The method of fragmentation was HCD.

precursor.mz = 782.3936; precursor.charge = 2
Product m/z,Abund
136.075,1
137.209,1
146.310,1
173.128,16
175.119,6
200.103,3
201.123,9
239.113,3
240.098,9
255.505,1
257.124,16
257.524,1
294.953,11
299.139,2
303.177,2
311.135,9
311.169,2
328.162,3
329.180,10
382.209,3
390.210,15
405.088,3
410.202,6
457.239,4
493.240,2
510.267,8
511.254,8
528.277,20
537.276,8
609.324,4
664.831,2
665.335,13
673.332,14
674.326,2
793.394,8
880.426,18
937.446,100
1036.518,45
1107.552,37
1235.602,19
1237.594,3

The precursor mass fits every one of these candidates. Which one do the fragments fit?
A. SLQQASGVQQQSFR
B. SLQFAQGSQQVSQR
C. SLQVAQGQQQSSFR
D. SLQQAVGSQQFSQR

Pick D, SLQQAVGSQQFSQR.

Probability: 0.99
Peak annotations: 175.119 [y1 +R] | 303.177 [y2 +Q] | 390.210 [y3 +S] | 537.276 [y4 +F] | 665.335 [y5 +Q] | 793.394 [y6 +Q] | 880.426 [y7 +S] | 937.446 [y8 +G] | 1036.518 [y9 +V] | 1107.552 [y10 +A] | 1235.602 [y11 +Q] | 201.123 [b2 +SL] | 329.180 [b3 +Q] | 457.239 [b4 +Q] | 528.277 [b5 +A] | 673.332 [y12-H2O 2+] | 311.169 [b3-H2O] | 510.267 [b5-H2O] | 511.254 [b5-NH3] | 173.128 [a2] | 200.103 [internal-QA] | 257.124 [internal-QQ] | 328.162 [internal-QQA]